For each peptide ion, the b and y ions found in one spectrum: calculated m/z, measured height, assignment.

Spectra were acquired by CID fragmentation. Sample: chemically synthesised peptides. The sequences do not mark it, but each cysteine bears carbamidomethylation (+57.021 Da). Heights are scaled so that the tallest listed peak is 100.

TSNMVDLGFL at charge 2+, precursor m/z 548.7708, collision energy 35
(533.239 100) [b5]
(564.303 87) [y5]
(449.276 27) [y4]
(965.440 25) [b9]
(648.266 21) [b6]
(761.350 21) [b7]
(434.170 17) [b4]
(663.371 17) [y6]
(336.192 13) [y3]
(818.371 10) [b8]
(279.170 3) [y2]
(303.130 1) [b3]
(189.087 1) [b2]
(908.455 1) [y8]

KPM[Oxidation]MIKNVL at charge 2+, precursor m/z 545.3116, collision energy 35
(479.764 100) [b8++]
(745.410 46) [b6]
(617.315 34) [b5]
(481.264 18) [y8++]
(430.230 17) [b7++]
(473.308 9) [y4]
(226.155 6) [b2]
(961.521 6) [y8]
(859.453 5) [b7]
(231.170 5) [y2]
(373.190 5) [b3]
(373.209 5) [b6++]
(586.392 4) [y5]
(864.468 4) [y7]
(717.433 3) [y6]
(345.213 1) [y3]
(958.521 1) [b8]
(309.161 1) [b5++]
(359.220 1) [y6++]
(237.158 1) [y4++]

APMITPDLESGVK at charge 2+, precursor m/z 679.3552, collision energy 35
(844.441 100) [y8]
(945.489 96) [y9]
(643.837 33) [y12++]
(1058.573 29) [y10]
(514.269 25) [b5]
(413.222 19) [b4]
(1189.613 16) [y11]
(300.138 9) [b3]
(595.310 6) [y11++]
(632.361 5) [y6]
(390.235 4) [y4]
(968.476 4) [b9]
(1211.598 3) [b12]
(473.248 3) [y9++]
(747.388 2) [y7]
(726.349 2) [b7]
(519.277 2) [y5]
(246.181 1) [y2]
(839.433 1) [b8]
(422.724 1) [y8++]
(1112.529 1) [b11]
(611.322 1) [b6]
(303.203 1) [y3]
(1055.508 1) [b10]
(1286.666 1) [y12]
(374.198 1) [y7++]
(529.790 1) [y10++]

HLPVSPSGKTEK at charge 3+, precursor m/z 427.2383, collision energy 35
(515.282 100) [y10++]
(251.150 47) [b2]
(373.706 39) [y7++]
(447.271 13) [b4]
(534.303 12) [b5]
(746.404 12) [y7]
(417.222 10) [y8++]
(571.824 10) [y11++]
(567.301 6) [b11++]
(833.436 6) [y8]
(649.352 6) [y6]
(562.320 6) [y5]
(224.139 3) [b4++]
(267.655 2) [b5++]
(147.113 2) [y1]
(377.203 1) [y3]
(281.663 1) [y5++]
(466.756 1) [y9++]
(502.780 1) [b10++]
(359.698 1) [b7++]
(253.153 1) [y4++]
(631.356 1) [b6]
(505.298 1) [y4]
(316.182 1) [b6++]
(718.388 1) [b7]
(348.203 1) [b3]
(932.505 1) [y9]
(325.179 1) [y6++]
(276.155 1) [y2]
(775.410 1) [b8]
(903.505 1) [b9]
(388.208 1) [b8++]
(189.105 1) [y3++]
(126.079 1) [b2++]
(1029.557 1) [y10]